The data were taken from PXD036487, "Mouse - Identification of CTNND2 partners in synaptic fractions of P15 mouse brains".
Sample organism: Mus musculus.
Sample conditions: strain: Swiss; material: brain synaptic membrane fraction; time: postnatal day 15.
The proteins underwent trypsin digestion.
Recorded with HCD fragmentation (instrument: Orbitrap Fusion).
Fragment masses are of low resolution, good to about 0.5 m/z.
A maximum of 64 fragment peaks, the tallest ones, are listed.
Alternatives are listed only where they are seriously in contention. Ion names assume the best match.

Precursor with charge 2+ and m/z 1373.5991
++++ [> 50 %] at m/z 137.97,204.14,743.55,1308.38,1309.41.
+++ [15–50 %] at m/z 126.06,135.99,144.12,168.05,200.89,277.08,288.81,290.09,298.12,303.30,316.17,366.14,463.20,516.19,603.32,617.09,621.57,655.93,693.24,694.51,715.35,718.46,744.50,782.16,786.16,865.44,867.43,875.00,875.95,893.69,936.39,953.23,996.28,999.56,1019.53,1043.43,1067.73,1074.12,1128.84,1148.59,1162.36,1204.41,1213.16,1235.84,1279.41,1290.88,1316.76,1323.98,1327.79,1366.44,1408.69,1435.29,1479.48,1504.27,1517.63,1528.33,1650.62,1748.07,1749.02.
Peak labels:
y2 290.09
y4 516.19
y5 603.32
y6 718.46
y9 1019.53
y10 1148.59
y11 1279.41
y12 1408.69
y14 1650.62
y15 1748.07
b3 316.17
b8 999.56
y15-H2O++ 865.44
b3-H2O 298.12
imm Y 135.99
y15 M+1 1749.02
Rank 1: TTLYFDEEPELEMESLTDSPEDR - 99%
Backbone bonds with an ion: 11 of 22
Protein's organism: Mus musculus
Order taken from the database: T1-L3, Y4-E8, E10-L11, S15-T17, P20-E21, D22-R23